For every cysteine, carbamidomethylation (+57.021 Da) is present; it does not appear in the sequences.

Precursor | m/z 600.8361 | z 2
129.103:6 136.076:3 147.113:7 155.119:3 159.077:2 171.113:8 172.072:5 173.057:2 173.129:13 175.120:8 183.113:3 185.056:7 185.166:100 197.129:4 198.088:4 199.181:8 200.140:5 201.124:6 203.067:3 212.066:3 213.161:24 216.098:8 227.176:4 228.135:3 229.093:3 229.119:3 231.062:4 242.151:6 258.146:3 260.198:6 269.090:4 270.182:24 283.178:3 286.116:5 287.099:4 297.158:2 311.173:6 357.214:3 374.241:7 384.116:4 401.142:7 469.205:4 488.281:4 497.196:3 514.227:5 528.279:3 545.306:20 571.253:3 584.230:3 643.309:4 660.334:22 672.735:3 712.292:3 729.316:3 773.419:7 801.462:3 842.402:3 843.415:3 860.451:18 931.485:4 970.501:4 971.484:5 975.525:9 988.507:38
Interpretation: VIGASIDGNNIK - very strong
PTMs: none | Chemical formula: C51H89N15O18 | Theoretical neutral mass: 1199.6510 Da | Precursor mass error: +5.5 ppm | Share of listed intensity explained: 78% | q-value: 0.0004 | Species: Mytilus galloprovincialis | Order not shown by the fragments: V1-I2
Fragment ions: y1-H2O 129.10, y1 147.11, int(AS) 159.08, int(IG) 171.11, int(GN) 172.07, int(DG) 173.06, int(SI-CO) 173.13, int(SI-H2O) 183.11, a2 185.17, int(GAS-H2O) 198.09, int(NI-CO) 200.14, int(SI) 201.12, b2 213.16, int(GAS) 216.10, int(NI) 228.14, int(NN) 229.09, int(ID) 229.12, int(IGA) 242.15, y2 260.20, b3 270.18, int(GNN) 286.12, int(DGN) 287.10, y3-NH3 357.21, y3 374.24, int(DGNN) 401.14, y4 488.28, y5-NH3 528.28, y5 545.31, y6-NH3 643.31, y6 660.33, y7 773.42, y8 860.45, y9 931.49, y10-H2O 970.50, y10-NH3 971.48, y10 988.51

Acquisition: The sample analysed here came from Mytilus galloprovincialis. Sample conditions: material: digestive gland. Proteolytic enzyme: trypsin. MS instrument: LTQ Orbitrap Velos.